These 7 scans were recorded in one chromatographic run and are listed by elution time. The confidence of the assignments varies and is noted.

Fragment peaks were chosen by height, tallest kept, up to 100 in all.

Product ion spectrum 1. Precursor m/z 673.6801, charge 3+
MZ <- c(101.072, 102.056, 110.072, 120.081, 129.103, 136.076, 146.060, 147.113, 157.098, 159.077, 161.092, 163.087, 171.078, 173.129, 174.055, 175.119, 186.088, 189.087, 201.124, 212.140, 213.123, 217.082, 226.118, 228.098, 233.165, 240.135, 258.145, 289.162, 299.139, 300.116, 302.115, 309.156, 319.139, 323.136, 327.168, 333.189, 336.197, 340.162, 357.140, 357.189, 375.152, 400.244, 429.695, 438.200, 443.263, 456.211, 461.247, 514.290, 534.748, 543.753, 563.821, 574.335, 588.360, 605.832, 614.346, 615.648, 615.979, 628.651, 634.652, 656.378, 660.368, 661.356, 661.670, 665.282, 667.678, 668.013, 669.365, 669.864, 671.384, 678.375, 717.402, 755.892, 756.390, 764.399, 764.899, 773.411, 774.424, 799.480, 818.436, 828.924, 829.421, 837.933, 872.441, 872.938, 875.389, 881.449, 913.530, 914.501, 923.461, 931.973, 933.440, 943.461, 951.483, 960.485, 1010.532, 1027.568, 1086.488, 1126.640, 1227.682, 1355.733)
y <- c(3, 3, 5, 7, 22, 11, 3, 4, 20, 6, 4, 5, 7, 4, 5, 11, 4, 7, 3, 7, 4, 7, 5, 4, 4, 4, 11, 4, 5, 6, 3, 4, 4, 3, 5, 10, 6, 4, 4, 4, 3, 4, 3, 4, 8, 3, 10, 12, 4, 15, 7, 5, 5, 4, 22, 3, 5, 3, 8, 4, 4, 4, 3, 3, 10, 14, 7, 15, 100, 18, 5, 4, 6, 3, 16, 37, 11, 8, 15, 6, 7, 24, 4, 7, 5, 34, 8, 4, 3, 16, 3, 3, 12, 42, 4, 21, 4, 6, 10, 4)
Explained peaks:
175.119 → y(1)
333.189 → y(3)
461.247 → y(4)
574.335 → y(5)
671.384 → y(6)
336.197 → y(6)++
799.480 → y(7)
400.244 → y(7)++
913.530 → y(8)
1027.568 → y(9)
514.290 → y(9)++
1126.640 → y(10)
563.821 → y(10)++
1227.682 → y(11)
614.346 → y(11)++
1355.733 → y(12)
678.375 → y(12)++
773.411 → y(13)++
837.933 → y(14)++
881.449 → y(15)++
931.973 → y(16)++
960.485 → y(17)++
157.098 → b(2)
258.145 → b(3)
872.441 → b(16)++
1010.532 → y(9)-NH3
605.832 → y(11)-NH3++
669.365 → y(12)-H2O++
669.864 → y(12)-NH3++
764.899 → y(13)-NH3++
828.924 → y(14)-H2O++
829.421 → y(14)-NH3++
872.938 → y(15)-NH3++
923.461 → y(16)-NH3++
951.483 → y(17)-H2O++
240.135 → b(3)-H2O
327.168 → b(4)-H2O
456.211 → b(5)-H2O
875.389 → b(8)-H2O
129.103 → a(2)
667.678 → prec-H2O+++
668.013 → prec-NH3+++
159.077 → internal GT
161.092 → internal TS-CO
171.078 → internal TS-H2O
173.129 → internal TV-CO
186.088 → internal QG
189.087 → internal TS
201.124 → internal TV
217.082 → internal SE
319.139 → internal W(kyn)Q
357.189 → internal NNK
375.152 → internal GTSE
101.072 → imm. Q
102.056 → imm. E
What it could be:
- VGTSEW(kyn)QTVNNKPIQGTR 0.90

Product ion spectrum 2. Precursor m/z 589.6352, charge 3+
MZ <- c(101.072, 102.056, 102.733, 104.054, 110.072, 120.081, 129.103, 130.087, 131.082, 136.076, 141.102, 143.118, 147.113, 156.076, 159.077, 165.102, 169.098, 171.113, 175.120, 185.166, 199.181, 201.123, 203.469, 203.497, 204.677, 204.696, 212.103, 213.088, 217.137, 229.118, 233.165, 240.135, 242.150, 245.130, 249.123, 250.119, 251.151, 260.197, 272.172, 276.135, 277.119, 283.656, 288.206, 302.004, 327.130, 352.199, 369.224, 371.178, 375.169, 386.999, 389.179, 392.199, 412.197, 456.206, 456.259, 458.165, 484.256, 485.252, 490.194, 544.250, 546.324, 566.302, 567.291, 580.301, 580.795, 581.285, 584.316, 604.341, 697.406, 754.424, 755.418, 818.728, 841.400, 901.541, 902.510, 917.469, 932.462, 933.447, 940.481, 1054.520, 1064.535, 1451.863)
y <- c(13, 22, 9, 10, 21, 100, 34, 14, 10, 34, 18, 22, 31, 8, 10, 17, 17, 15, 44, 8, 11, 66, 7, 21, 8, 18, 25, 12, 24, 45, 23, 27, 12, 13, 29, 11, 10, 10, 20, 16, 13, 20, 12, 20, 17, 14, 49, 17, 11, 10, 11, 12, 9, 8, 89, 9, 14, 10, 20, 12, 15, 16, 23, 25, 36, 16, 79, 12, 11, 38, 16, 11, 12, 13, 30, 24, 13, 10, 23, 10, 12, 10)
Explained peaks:
175.120 → y(1)
272.172 → y(2)
369.224 → y(3)
456.259 → y(4)
584.316 → y(5)
697.406 → y(6)
754.424 → y(7)
940.481 → y(9)
1054.520 → y(10)
229.118 → b(2)
352.199 → y(3)-NH3
566.302 → y(5)-H2O
567.291 → y(5)-NH3
283.656 → y(5)-H2O++
581.285 → b(6)-H2O
201.123 → a(2)
240.135 → internal PAA
371.178 → internal PAAM
101.072 → imm. Q
102.056 → imm. E
104.054 → imm. M
What it could be:
- VEPAAMLNGEGLQSPPR as its M+1 isotope 0.95

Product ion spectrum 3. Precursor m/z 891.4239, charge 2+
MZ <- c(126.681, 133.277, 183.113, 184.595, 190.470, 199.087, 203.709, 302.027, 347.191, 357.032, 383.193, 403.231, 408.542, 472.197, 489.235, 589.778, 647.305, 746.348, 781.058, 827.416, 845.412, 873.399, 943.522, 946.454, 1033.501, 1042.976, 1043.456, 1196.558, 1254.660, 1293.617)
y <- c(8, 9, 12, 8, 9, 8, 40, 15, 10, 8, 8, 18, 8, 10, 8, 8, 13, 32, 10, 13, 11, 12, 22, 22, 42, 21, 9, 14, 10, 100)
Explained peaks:
746.348 → y(6)
845.412 → y(7)
946.454 → y(8)
1033.501 → y(9)
1196.558 → y(10)
1293.617 → y(11)
647.305 → y(11)++
489.235 → b(5)
827.416 → y(7)-H2O
589.778 → y(10)-H2O++
183.113 → b(2)-H2O
472.197 → b(5)-NH3
What it could be:
- ISSSNPYSTVTMD(-h2o)ELR 0.15
- ISSSNPYSTVT(-h2o)MDELR 0.15
- ISSSNPYSTVTMDE(-h2o)LR 0.05
These differ only in where the modification sits.

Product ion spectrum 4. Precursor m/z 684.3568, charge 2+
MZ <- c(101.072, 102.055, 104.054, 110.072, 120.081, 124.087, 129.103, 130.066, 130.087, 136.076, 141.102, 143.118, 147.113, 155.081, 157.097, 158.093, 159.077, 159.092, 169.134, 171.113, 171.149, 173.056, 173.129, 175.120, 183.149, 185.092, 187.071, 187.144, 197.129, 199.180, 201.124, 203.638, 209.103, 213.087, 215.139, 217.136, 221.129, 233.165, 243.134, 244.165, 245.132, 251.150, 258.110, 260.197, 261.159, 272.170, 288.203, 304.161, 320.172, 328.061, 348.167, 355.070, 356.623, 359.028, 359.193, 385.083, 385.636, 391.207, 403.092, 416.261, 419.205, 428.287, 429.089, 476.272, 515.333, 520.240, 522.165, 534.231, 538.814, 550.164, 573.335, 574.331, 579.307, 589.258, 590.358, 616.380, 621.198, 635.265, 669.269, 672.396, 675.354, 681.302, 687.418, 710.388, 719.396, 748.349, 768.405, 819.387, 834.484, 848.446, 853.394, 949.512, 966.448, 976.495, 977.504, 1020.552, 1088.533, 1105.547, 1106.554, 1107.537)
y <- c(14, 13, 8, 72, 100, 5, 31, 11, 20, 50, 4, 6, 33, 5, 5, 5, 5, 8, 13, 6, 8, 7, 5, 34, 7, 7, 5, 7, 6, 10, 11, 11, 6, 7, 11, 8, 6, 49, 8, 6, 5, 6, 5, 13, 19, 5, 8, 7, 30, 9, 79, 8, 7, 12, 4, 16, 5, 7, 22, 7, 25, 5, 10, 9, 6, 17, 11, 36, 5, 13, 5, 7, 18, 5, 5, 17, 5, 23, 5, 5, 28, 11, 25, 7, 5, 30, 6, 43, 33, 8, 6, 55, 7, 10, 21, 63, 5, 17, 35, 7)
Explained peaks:
175.120 → y(1)
288.203 → y(2)
416.261 → y(3)
515.333 → y(4)
616.380 → y(5)
687.418 → y(6)
834.484 → y(7)
949.512 → y(8)
1020.552 → y(9)
579.307 → y(10)++
348.167 → b(3)
419.205 → b(4)
534.231 → b(5)
681.302 → b(6)
853.394 → b(8)
158.093 → y(1)-NH3
320.172 → a(3)
391.207 → a(4)
675.354 → prec-H2O++
159.077 → internal AD-CO
173.129 → internal TV-CO
187.071 → internal AD
201.124 → internal TV
209.103 → internal HA
101.072 → imm. Q
110.072 → imm. H
120.081 → imm. F
What it could be:
- IN(-nh3)HADFATVQLR 0.75

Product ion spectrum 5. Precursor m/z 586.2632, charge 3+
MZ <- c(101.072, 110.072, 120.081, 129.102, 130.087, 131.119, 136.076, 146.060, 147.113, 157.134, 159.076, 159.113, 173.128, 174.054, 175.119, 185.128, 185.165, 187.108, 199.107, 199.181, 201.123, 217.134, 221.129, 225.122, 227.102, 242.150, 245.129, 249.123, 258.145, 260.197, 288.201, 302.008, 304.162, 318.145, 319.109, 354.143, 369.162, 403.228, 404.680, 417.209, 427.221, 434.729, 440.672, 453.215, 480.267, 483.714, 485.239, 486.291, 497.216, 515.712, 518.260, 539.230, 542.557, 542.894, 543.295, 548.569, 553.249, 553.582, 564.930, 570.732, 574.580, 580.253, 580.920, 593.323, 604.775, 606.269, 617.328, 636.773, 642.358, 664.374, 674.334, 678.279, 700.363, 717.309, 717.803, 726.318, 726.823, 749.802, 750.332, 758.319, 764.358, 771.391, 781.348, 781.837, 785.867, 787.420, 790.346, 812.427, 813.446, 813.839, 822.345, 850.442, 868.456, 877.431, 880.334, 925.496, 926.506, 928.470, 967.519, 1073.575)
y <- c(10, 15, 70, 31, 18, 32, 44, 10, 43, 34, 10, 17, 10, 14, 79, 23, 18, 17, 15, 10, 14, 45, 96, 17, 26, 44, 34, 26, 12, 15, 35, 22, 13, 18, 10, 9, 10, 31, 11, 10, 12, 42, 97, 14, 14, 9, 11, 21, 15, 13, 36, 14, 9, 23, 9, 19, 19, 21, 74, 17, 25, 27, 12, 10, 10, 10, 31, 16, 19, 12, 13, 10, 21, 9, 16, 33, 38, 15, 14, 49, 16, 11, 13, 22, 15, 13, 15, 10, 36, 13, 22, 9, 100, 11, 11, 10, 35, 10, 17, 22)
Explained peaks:
175.119 → y(1)
304.162 → y(2)
403.228 → y(3)
518.260 → y(4)
617.328 → y(5)
764.358 → y(6)
877.431 → y(7)
515.712 → y(8)++
636.773 → y(10)++
758.319 → y(12)++
822.345 → y(13)++
548.569 → y(13)+++
242.150 → b(2)
485.239 → b(4)
880.334 → b(7)
700.363 → y(6)-CH4SO
813.446 → y(7)-CH4SO
483.714 → y(8)-CH4SO++
604.775 → y(10)-CH4SO++
726.318 → y(12)-CH4SO++
749.802 → y(12)-NH3++
790.346 → y(13)-CH4SO++
813.839 → y(13)-NH3++
225.122 → b(2)-NH3
564.930 → prec-CH4SO+++
580.253 → prec-H2O+++
101.072 → imm. Q
726.823 → y(12)-CH4SO++ isotope
What it could be:
- LQNEIEDLM(ox)VDVER plus a calcium ion in place of two protons (+37.947 Da), site not determined 0.90

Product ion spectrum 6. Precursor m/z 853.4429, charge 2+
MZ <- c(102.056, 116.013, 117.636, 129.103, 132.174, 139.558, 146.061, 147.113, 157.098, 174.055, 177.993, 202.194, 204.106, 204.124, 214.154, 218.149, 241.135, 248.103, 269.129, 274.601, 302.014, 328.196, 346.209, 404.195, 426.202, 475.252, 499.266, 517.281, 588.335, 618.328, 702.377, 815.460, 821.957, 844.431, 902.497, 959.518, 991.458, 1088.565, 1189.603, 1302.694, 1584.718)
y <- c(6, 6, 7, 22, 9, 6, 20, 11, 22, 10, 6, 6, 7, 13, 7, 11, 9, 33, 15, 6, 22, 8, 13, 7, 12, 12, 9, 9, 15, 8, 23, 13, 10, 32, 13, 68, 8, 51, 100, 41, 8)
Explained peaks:
147.113 → y(1)
218.149 → y(2)
346.209 → y(3)
475.252 → y(4)
588.335 → y(5)
702.377 → y(6)
815.460 → y(7)
902.497 → y(8)
959.518 → y(9)
1088.565 → y(10)
1189.603 → y(11)
1302.694 → y(12)
157.098 → b(2)
404.195 → b(4)
517.281 → b(5)
618.328 → b(6)
328.196 → y(3)-H2O
499.266 → b(5)-H2O
129.103 → a(2)
844.431 → prec-H2O++
248.103 → internal GW(kyn)
102.056 → imm. E
What it could be:
- GVGW(kyn)LTEGSLNLEQAK 0.90

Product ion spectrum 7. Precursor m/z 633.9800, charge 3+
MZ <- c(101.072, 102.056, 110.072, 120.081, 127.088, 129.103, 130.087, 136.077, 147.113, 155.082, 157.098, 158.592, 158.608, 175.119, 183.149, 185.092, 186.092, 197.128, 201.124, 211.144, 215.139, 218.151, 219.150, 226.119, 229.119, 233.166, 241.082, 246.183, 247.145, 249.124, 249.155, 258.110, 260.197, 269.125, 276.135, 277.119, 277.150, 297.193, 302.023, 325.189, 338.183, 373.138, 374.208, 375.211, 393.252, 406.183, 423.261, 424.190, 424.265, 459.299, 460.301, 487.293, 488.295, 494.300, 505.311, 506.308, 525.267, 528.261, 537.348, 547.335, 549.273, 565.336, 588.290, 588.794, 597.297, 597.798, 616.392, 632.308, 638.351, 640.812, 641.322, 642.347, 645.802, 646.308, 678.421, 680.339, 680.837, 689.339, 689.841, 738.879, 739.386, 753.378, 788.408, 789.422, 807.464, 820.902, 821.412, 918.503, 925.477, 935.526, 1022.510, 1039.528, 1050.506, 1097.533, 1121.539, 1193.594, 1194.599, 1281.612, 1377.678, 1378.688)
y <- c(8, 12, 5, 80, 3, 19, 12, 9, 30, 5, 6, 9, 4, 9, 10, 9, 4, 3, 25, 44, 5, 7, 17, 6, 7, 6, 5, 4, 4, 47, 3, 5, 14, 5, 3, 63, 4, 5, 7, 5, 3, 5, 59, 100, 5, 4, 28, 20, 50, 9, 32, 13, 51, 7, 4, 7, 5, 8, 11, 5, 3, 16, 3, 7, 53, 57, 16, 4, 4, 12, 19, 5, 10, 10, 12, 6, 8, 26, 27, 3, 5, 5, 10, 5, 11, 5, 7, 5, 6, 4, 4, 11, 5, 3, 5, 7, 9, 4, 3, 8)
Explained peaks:
175.119 → y(1)
338.183 → y(2)
528.261 → y(3)
788.408 → y(5)
925.477 → y(6)
1039.528 → y(7)
1193.594 → y(9)
597.297 → y(9)++
640.812 → y(10)++
1377.678 → y(11)
689.339 → y(11)++
738.879 → y(12)++
277.119 → b(2)
424.190 → b(3)
588.794 → y(9)-NH3++
632.308 → y(10)-NH3++
680.339 → y(11)-H2O++
680.837 → y(11)-NH3++
406.183 → b(3)-H2O
249.124 → a(2)
269.125 → internal PGN
102.056 → imm. E
110.072 → imm. H
120.081 → imm. F
136.077 → imm. Y
597.798 → y(9)++ isotope
689.841 → y(11)++ isotope
739.386 → y(12)++ isotope
1194.599 → y(9) isotope
What it could be:
- FEFVPSPGNHFIW(kyn)YR 0.90

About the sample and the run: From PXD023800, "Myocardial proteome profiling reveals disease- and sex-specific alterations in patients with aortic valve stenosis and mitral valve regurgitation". The sample originates from Homo sapiens. Left ventricular myocardial biopsies from patients with aortic valve stenosis, mitral valve regurgitation and healthy donor hearts were profiled by label-free proteomics to find disease- and sex-specific protein changes. Individual samples were measured on an Orbitrap Fusion, and a pooled reference peptide mix from all groups was measured on a Q Exactive HF-X. Recorded for this sample: run type: pooled QC; method: Q Exactive HF-X, label-free data-dependent acquisition, unfractionated. Protease used: trypsin. Precursor fragmentation: HCD.